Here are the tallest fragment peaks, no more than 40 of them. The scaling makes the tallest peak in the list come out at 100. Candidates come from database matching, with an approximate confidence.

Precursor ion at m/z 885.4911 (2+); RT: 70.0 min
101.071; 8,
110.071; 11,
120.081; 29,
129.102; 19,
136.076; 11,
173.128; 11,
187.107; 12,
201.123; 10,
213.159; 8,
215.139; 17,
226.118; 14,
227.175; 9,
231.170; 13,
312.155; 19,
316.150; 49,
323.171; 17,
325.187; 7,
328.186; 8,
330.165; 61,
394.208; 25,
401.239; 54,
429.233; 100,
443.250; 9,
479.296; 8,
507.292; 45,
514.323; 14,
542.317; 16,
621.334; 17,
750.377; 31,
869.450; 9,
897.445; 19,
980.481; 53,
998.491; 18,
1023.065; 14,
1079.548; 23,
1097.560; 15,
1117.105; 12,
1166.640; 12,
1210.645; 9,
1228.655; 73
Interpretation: ITDVIPPQAINEFTVL, 0.90
Elemental formula: C82H132N18O25; Theoretical neutral mass: 1768.9611 Da; Mass error: +3.7 ppm; Explained intensity: 64%; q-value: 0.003; Protein match: Antithrombin-III (SERPINC1, P41361); Protein positions: 231-246; Termini: one end was not made by the enzyme; Residues whose order the peaks leave open: I1-T2, P6-T14, V15-L16
Fragment matches: imm(Q) = 101.071 | imm(F) = 120.081 | y2-H2O = 213.159 | b2 = 215.139 | y2 = 231.170 | b3-H2O = 312.155 | internal TDV = 316.150 | internal PPQ = 323.171 | internal DVI = 328.186 | b3 = 330.165 | internal PPQA = 394.208 | a4 = 401.239 | b4 = 429.233 | internal PPQAI = 507.292 | a5 = 514.323 | b5 = 542.317 | internal PPQAIN = 621.334 | y11-H2O = 1210.645 | y11 = 1228.655

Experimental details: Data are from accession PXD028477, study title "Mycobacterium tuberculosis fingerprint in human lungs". Organisms in this study: Homo sapiens and Mycobacterium tuberculosis H37Rv. Recorded for this sample: material: exhaled breath condensate; extract: total protein, trypsin digest. The protease here was trypsin. The instrument was Q Exactive HF-X.